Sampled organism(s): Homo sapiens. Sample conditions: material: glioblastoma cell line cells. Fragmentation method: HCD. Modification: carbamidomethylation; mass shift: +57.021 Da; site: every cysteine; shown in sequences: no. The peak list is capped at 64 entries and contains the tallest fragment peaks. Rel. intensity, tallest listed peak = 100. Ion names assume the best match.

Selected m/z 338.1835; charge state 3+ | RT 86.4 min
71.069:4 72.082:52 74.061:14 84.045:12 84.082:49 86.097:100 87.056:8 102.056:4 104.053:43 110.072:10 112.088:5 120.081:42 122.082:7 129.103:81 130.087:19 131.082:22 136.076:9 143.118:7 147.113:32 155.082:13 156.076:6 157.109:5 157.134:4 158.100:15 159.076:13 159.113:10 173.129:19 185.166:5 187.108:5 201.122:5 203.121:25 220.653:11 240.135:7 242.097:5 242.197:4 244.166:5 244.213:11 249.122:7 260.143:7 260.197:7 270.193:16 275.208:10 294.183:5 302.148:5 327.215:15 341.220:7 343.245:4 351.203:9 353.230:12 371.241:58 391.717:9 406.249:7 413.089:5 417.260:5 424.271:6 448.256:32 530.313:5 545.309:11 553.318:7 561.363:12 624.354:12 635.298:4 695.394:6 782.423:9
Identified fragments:
147.113,y1 +K
74.061,y1^2
275.208,y2 +K
406.249,y3 +M
553.318,y4 +F
624.354,y5 +A
695.394,y6 +A
782.423,y7 +S
391.717,y7^2
129.103,y1-H2O
130.087,y1-NH3
203.121,a2
72.082,immonium V
84.082,immonium K-NH3
104.053,immonium M
120.081,immonium F
Leading candidate: MVSAAFMKK
Confidence: high
Mods: none | Error: +4.1 ppm | Protein match: DNA replication licensing factor MCM3 (MCM3, P25205) | Stretches of unproven order: M1-V2